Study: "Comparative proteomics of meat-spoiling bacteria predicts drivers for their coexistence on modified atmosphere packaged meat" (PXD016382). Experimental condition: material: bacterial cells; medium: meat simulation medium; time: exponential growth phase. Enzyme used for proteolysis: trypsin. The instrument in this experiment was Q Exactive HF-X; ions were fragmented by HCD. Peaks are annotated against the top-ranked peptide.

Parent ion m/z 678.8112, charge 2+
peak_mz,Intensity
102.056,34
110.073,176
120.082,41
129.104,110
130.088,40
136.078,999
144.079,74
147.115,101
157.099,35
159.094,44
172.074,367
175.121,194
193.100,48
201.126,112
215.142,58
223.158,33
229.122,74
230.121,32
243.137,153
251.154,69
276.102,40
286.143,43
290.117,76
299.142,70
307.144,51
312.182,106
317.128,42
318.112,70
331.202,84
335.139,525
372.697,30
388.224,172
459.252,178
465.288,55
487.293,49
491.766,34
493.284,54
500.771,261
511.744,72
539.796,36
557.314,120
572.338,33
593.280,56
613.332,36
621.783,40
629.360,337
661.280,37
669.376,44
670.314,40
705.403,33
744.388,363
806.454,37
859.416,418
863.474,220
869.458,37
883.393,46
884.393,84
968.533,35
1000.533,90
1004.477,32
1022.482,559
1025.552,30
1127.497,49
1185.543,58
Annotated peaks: y1 at 175.121 | y2 at 312.182 | y3 at 459.252 | y4 at 572.338 | y5 at 629.360 | y6 at 744.388 | y6^2 at 372.697 | y7 at 859.416 | y8 at 1022.482 | y8^2 at 511.744 | y9 at 1185.543 | y9^2 at 593.280 | y10^2 at 621.783 | b2 at 172.074 | b3 at 335.139 | y8-18 at 1004.477 | b3-18 at 317.128 | b3-17 at 318.112 | a2 at 144.079 | a3 at 307.144 | int N(deam)GI at 286.143 | imm H at 110.073 | imm F at 120.082 | imm Y at 136.078
Ranking:
- NGYYDN(deam)GIFHR: 99%
Modified residues: deamidation on N6
Error: +13.5 ppm
Explained intensity: 63%
Cleavages seen: 10 of 10
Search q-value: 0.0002
Measured neutral mass: 1355.608 Da
Order taken from the database: none